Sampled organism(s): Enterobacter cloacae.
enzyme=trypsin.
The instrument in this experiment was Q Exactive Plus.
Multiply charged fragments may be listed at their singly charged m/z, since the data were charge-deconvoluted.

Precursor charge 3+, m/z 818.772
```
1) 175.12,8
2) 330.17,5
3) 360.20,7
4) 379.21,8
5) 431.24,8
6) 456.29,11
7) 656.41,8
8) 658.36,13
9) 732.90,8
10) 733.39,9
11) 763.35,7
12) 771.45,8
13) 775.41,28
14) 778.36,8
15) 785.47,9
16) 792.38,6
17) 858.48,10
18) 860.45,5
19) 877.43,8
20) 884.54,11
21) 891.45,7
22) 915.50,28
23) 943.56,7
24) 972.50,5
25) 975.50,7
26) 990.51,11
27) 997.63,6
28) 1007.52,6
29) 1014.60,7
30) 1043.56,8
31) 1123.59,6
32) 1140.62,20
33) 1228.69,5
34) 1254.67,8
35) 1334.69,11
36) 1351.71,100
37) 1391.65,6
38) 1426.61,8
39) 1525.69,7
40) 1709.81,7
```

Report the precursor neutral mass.
In daltons, 2453.294, from (m/z − 1.00728) × 3.

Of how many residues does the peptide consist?
24 residues in total.

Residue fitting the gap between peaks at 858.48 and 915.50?
A gap of 57.02 fits glycine (G), residue mass 57.02.

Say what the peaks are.
y1 +R (175.12), y3 +AN (360.20), y4 +A (431.24), y6 +NL (658.36), y7 +I (771.45), y8 +S (858.48), y9 +G (915.50), y10 +Q (1043.56), y11 +P (1140.62), y13 +GG (1254.67), y14 +P (1351.71), y15++ +L (732.90), b3 +IDT (330.17), b7 (792.38), b8 +V (891.45), b9 +V (990.51), y11-NH3 (1123.59), y14-NH3 (1334.69), b9-H2O (972.50)

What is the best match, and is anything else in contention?
IDTLYDAVVLPGGPQGSINLAANR (99%)

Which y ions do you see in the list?
y1, y3, y4, y6, y7, y8, y9, y10, y11, y13, y14 and y15.